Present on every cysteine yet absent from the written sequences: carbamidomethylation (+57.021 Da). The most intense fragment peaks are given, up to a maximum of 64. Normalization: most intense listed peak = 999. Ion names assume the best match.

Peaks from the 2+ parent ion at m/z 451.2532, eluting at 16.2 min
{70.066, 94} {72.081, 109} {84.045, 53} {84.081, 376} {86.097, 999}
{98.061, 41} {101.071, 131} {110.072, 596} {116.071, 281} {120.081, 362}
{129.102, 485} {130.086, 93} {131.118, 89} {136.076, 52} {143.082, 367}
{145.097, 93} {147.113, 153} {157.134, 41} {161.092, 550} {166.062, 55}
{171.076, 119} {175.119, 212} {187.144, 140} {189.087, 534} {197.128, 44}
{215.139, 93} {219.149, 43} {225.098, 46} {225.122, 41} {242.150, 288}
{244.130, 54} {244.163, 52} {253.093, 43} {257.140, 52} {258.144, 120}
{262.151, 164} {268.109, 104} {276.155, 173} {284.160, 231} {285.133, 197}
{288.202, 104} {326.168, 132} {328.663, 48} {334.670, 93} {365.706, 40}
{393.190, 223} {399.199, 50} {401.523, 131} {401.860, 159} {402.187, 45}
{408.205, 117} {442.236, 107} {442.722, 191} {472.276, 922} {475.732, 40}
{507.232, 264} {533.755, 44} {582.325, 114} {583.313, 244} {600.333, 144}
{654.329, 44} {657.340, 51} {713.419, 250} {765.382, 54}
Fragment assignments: 147.113 y1 +K, 276.155 y2 +E, 472.276 y4 +PV, 600.333 y5 +Q, 713.419 y6 +L, 189.087 b2 +ST, 129.102 y1-H2O, 130.086 y1-NH3, 258.144 y2-H2O, 582.325 y5-H2O, 583.313 y5-NH3, 171.076 b2-H2O, 284.160 b3-H2O, 161.092 a2, 187.144 int. TL-CO, 197.128 int. PV, 215.139 int. TL, 242.150 int. LQ, 326.168 int. PVE, 70.066 Imm-P, 72.081 Imm-V, 84.045 Imm-E-H2O, 84.081 Imm-K-NH3, 86.097 Imm-L/I, 101.071 Imm-Q
What it could be:
1) STLQPVEK (99%)
Mods: none | Calculated mass: 900.4916 Da | Mass error: +0.2 ppm | Cleavages seen: 5 of 7 | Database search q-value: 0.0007 | Protein's organism: Psylliodes chrysocephalus | Stretches of unproven order: S1-T2, P5-V6

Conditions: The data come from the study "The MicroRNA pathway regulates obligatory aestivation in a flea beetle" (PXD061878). organism=Psylliodes chrysocephalus. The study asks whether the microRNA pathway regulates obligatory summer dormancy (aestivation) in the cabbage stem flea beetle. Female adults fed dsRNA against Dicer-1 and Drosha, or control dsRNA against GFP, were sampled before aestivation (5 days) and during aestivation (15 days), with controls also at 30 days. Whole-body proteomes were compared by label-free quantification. Conditions of this sample: material: whole body, adult females (pool of 4). The digest was prepared with trypsin. Tandem mass spectra were obtained on Q Exactive by means of HCD fragmentation.